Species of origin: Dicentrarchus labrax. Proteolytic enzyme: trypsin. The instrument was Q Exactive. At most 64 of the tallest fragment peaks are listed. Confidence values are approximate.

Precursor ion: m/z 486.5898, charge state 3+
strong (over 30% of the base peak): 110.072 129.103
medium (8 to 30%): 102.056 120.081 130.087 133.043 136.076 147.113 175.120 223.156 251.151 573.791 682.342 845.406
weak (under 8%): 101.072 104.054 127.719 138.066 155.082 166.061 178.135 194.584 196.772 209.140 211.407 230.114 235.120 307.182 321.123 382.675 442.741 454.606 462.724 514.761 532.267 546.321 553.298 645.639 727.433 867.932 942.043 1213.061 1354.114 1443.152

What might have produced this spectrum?
HLKPHYESATFK - 99%

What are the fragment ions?
immonium E 102.056
immonium H 110.072
immonium F 120.081
y1-H2O 129.103
y1-NH3 130.087
immonium Y 136.076
y1 147.113
a2 223.156
int(PH) 235.120
b2 251.151
b5++ 307.182
b9++ 532.267
y5 553.298
b10-H2O++ 573.791
y6 682.342
y7 845.406

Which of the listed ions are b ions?
b2, b5 and b9.

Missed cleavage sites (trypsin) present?
Count: 0.